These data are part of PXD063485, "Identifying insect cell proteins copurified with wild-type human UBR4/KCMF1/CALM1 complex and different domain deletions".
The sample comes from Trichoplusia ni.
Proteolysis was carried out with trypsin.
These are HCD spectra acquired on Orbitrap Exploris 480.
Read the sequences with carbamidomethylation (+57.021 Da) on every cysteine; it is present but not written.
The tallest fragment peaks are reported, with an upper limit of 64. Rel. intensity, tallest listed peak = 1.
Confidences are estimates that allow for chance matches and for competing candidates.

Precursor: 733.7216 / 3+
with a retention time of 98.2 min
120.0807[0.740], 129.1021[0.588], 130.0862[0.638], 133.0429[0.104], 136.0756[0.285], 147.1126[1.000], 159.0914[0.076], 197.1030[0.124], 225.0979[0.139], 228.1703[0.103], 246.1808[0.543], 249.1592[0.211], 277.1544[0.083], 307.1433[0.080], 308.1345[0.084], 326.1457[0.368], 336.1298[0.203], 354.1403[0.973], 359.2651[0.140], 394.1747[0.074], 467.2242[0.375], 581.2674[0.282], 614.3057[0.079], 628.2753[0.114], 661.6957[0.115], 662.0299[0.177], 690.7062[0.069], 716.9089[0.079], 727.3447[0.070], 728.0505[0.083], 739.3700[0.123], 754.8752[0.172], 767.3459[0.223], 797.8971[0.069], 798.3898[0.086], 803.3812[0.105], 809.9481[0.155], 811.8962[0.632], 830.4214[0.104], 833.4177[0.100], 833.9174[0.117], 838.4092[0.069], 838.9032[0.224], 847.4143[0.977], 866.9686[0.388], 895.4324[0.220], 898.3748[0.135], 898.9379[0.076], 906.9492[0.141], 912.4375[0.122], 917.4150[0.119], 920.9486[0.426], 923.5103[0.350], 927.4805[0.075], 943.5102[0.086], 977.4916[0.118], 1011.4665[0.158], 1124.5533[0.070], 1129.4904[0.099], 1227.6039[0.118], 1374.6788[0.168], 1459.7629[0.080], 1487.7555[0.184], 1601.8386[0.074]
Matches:
- [Acetyl]-SSHLNWMIIRNNNAFLVK | 99%
Mods: acetylation on the N-terminus; Formula: C99H155N29O26S; Theoretical neutral mass: 2198.1419 Da; Error: +0.5 ppm; Matched intensity: 77%; Backbone bonds with an ion: 14 of 17; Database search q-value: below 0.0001; Organism: Trichoplusia ni; Neutral mass: 2198.143 Da; Order taken from the database: M7-I8, R10-N12
Fragment annotation:
  120.0807 immonium F
  129.1021 y1-H2O
  130.0862 y1-NH3
  147.1126 y1
  159.0914 immonium W
  197.1030 int. SH-CO
  225.0979 int. SH
  228.1703 y2-H2O
  246.1808 y2
  326.1457 a3
  336.1298 b3-H2O
  354.1403 b3
  359.2651 y3
  467.2242 b4
  581.2674 b5
  661.6957 y16^3
  662.0299 y16^3+i
  690.7062 y17^3
  716.9089 y12^2
  728.0505 precursor-NH3^3
  754.8752 b12^2
  767.3459 b6
  803.3812 b13-NH3^2
  809.9481 y13^2
  811.8962 b13^2
  838.4092 b14-H2O^2
  838.9032 b14-NH3^2
  847.4143 b14^2
  866.9686 y14^2
  912.4375 b15-NH3^2
  920.9486 b15^2
  923.5103 y15^2
  977.4916 b16^2
  1011.4665 b8
  1124.5533 b9